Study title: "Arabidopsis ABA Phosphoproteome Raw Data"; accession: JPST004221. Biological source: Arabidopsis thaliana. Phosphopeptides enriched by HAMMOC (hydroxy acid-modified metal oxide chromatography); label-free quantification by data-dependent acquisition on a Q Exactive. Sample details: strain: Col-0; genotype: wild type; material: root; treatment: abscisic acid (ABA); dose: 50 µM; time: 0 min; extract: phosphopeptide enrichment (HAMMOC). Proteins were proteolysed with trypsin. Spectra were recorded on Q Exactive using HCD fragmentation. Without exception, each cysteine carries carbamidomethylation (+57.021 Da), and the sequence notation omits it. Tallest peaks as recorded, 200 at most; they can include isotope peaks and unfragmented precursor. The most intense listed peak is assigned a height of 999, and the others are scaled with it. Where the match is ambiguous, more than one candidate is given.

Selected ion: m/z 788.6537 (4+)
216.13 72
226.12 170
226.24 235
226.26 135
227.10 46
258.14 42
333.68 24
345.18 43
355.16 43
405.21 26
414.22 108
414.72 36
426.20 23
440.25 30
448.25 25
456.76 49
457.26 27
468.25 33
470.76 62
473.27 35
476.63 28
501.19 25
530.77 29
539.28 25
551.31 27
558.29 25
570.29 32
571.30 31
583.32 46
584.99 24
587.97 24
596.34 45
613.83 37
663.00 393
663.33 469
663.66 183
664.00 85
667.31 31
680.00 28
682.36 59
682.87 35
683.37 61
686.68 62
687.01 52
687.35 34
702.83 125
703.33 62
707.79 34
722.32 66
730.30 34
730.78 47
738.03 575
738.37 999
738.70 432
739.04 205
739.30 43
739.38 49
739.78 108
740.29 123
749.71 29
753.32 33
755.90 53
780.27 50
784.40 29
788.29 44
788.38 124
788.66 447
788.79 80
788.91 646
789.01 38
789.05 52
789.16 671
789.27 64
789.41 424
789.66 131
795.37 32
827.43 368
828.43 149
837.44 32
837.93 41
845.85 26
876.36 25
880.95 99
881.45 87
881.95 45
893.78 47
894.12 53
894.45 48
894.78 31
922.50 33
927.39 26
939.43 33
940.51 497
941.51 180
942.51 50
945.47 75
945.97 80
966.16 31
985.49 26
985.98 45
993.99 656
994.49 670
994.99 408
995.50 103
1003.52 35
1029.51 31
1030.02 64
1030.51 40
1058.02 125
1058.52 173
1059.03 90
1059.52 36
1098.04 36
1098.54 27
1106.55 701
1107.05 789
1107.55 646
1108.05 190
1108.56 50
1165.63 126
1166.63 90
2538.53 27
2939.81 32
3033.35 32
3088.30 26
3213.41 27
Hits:
- SGISKPEQIPGAPESYFHDRPIITQNNR (firm, 99%)
Formula: C138H215N41O44 | Share of listed intensity explained: 83% | Measured neutral mass: 3150.586 Da
Peak assignments: int. SK = 216.13, int. PGA = 226.12, int. PE = 227.10, b3 = 258.14, b4 = 345.18, int. PEQ = 355.16, b8-H2O^2+ = 405.21, b8^2+ = 414.22, b8^2+ 13C = 414.72, int. PEQI = 468.25, b9^2+ = 470.76, b5 = 473.27, b11-NH3^2+ = 539.28, b12^2+ = 583.32, y10^2+ = 613.83, y16^3+ = 663.00, y16^3+ 13C = 663.33, y16^3+ 13C2 = 663.66, y16^3+ 13C3 = 664.00, y11^2+ = 682.36, y11^2+ 13C = 682.87, y17^3+ = 686.68, y17^3+ 13C = 687.01, y17^3+ 13C2 = 687.35, y19^3+ = 738.03, y19^3+ 13C = 738.37, y19^3+ 13C2 = 738.70, y19^3+ 13C3 = 739.04, y12^2+ = 755.90, parent-NH3^4+ = 784.40, parent^4+ = 788.66, parent^4+ 13C = 788.91, parent^4+ 13C2 = 789.16, parent^4+ 13C3 = 789.41, b8 = 827.43, b8 13C = 828.43, y14^2+ = 880.95, y14^2+ 13C = 881.45, y14^2+ 13C2 = 881.95, y23^3+ = 893.78, y23^3+ 13C = 894.12, y23^3+ 13C2 = 894.45, b9-H2O = 922.50, b9 = 940.51, b9 13C = 941.51, b9 13C2 = 942.51, y15^2+ = 945.47, y15^2+ 13C = 945.97, y16-NH3^2+ = 985.49, y16-NH3^2+ 13C = 985.98, y16^2+ = 993.99, y16^2+ 13C = 994.49, y16^2+ 13C2 = 994.99, y16^2+ 13C3 = 995.50, y17^2+ = 1029.51, y17^2+ 13C = 1030.02, y18^2+ = 1058.02, y18^2+ 13C = 1058.52, y18^2+ 13C2 = 1059.03, y18^2+ 13C3 = 1059.52, y19-NH3^2+ = 1098.04, y19-NH3^2+ 13C = 1098.54, y19^2+ = 1106.55, y19^2+ 13C = 1107.05, y19^2+ 13C2 = 1107.55, y19^2+ 13C3 = 1108.05, b12 = 1165.63, b12 13C = 1166.63